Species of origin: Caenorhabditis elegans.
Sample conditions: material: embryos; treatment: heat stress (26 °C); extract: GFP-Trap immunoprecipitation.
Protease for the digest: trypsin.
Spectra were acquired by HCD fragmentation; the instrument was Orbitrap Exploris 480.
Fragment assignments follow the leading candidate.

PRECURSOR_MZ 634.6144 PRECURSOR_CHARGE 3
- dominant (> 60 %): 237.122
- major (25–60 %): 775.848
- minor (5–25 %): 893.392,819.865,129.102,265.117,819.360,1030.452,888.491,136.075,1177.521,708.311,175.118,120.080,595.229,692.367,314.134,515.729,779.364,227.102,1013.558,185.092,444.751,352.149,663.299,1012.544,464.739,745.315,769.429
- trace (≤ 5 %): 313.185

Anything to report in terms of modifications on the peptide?
Modified: yes (carbamidomethylation on C13).

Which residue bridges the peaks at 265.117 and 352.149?
Observed 87.032, residue mass 87.032, matched to serine (S).

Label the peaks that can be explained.
175.118 = y(1) +R, 595.229 = y(4) +EC[+57.0215]M, 708.311 = y(5) +I, 893.392 = y(7) +NA, 1030.452 = y(8) +H, 515.729 = y(8)++, 1177.521 = y(9) +F, 775.848 = y(12)++ +PEF, 819.360 = y(13)++ +S, 265.117 = b(2) +TY, 352.149 = b(3) +S, 237.122 = a(2), 185.092 = int(SP), 227.102 = int(PE), 314.134 = int(SPE), 120.080 = immonium F, 136.075 = immonium Y, 819.865 = y(13)++ isotope

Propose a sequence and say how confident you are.
TYSPEFFHNAIEC[+57.0215]MR
Confidence in the match: 99%
Alternatives: none in contention

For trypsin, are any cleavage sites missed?
None present.

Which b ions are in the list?
b2 and b3.